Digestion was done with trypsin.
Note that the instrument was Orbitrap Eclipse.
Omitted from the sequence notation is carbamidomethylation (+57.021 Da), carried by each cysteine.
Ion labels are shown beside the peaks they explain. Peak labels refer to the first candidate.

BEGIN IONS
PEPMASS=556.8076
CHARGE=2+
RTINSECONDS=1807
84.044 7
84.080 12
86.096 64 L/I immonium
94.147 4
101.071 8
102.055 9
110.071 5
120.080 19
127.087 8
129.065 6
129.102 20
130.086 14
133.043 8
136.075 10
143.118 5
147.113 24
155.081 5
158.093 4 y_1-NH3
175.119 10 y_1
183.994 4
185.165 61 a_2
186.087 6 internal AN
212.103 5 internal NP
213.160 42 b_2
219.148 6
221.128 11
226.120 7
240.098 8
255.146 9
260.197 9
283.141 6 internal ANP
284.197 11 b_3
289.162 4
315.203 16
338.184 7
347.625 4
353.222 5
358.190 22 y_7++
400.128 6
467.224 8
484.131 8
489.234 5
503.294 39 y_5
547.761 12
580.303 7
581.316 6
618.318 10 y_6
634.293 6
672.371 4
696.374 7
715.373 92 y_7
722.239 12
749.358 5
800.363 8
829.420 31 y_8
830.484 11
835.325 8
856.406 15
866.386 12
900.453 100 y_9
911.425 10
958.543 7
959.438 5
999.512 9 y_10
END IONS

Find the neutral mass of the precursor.
1111.601 Da. Working: subtract the proton mass 1.00728 from the m/z, then multiply by 2.

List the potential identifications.
IVANPDGSLAR
Conf.: 0.99

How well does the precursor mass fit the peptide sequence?
The mass error is +1.9 ppm, as the calculated m/z is 556.8066.